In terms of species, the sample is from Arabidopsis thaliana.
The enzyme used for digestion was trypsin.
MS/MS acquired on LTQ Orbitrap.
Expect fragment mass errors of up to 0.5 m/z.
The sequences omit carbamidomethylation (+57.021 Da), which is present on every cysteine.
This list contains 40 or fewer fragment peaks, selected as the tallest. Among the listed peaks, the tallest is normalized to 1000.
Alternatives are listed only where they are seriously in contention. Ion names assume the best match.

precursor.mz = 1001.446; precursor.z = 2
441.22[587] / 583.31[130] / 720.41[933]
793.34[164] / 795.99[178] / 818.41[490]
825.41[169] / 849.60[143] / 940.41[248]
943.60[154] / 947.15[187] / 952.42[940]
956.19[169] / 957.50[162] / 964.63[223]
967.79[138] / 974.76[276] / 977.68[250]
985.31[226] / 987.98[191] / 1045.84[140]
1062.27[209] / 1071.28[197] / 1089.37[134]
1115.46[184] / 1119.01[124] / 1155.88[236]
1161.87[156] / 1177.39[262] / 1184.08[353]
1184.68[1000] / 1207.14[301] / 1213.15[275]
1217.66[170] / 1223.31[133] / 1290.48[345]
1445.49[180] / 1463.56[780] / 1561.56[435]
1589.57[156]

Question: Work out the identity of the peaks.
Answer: {"y4": 441.22, "b6": 583.31, "y7-98": 720.41, "y7": 818.41, "b8": 825.41, "b9": 940.41, "y8": 947.15, "precursor-98^2+": 952.42, "y9": 1062.27, "y10": 1177.39, "b11": 1184.68, "y11": 1290.48, "b14-98": 1463.56, "b14": 1561.56, "y14": 1589.57}

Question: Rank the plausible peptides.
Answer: LAEVGIELDDEPS(ph)IPMGH (99%)

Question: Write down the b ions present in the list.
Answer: b6, b8, b9, b11 and b14.